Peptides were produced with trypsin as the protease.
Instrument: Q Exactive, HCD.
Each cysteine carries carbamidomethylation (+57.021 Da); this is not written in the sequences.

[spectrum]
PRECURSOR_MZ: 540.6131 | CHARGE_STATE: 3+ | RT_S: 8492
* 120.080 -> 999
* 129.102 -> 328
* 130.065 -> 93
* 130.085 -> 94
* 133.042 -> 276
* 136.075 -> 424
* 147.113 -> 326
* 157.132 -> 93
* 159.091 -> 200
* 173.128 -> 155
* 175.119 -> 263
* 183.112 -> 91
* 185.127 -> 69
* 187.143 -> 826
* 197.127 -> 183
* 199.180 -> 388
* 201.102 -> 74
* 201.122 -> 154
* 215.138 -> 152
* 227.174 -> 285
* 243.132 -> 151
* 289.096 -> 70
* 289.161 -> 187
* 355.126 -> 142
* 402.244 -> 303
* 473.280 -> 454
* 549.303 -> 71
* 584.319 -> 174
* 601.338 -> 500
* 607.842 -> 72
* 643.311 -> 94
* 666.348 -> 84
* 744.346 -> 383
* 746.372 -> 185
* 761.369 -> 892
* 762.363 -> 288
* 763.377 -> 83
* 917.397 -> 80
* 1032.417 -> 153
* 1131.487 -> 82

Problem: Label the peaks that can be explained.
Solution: 120.08 Imm-F, 133.04 Imm-C(cam), 157.13 int(AL-CO), 175.12 y1, 185.13 int(AL), 199.18 a2, 215.14 int(LE-CO), 227.17 b2, 243.13 int(LE), 289.10 int(CQ), 289.16 y2, 402.24 y3, 473.28 y4, 601.34 y5, 744.35 y6-NH3, 746.37 b7, 761.37 y6

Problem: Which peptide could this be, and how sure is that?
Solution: LLEAGDFICQALNR
Probability correct: 99%
Other candidates: none close

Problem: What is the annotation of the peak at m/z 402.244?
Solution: m/z: 402.244 | Ion: y3 | Description: the last 3 residues (LNR), charge 1+

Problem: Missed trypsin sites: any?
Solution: Count: 0.

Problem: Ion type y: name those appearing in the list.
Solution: y1, y2, y3, y4, y5 and y6.